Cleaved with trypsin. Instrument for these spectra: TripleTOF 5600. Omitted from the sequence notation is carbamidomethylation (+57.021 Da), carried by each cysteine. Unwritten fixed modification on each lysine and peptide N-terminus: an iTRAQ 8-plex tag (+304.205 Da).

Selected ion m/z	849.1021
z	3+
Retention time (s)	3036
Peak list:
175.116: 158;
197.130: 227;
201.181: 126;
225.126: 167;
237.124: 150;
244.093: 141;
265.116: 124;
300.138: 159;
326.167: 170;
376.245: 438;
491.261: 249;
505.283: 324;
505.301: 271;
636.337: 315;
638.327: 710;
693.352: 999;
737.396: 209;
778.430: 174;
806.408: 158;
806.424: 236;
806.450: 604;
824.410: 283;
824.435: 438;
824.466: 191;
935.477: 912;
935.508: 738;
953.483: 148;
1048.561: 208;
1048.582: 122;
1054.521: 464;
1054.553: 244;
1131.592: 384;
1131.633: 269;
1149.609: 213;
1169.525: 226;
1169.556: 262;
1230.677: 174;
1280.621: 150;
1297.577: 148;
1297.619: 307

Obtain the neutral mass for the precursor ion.
Take the m/z, subtract 1.00728, multiply what remains by 3, and you get 2544.284 Da.

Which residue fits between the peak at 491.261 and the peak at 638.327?
Gap of 147.066 observed, consistent with residue mass 147.068 for phenylalanine (F).

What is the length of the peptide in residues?
The peptide is 20 residues long.

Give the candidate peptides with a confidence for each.
AEMGIELTVQDTESVFSTQR
Reliability: 0.99
Other possibilities: none found

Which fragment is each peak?
b4 (693.352) | b6 (935.477) | y5 (638.327) | b5 (806.450) | y9 (1054.521) | y7 (824.435) | b1 (376.245) | b8-H2O (1131.592) | b3 (636.337) | y11 (1297.619) | b2 (505.301) | y10 (1169.556) | y4 (491.261) | b8 (1149.609) | y6 (737.396) | b7 (1048.561) | b9-H2O (1230.677) | y1 (175.116) | y7-H2O (806.408) | y4-H2O^2 (237.124) | y8 (953.483) | int QD (244.093)

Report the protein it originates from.
Lysosome-associated membrane glycoprotein 2-like luminal domain-containing protein (LAMP3, A0ABI7YYP7), residues 247 to 266.

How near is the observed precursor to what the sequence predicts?
With a calculated m/z of 849.0968, the error comes to +6.3 ppm.

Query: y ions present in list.
y1, y4, y5, y6, y7, y8, y9, y10 and y11.

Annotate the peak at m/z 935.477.
The peak at m/z 935.477 is b6: the first 6 residues (AEMGIE), charge 1+.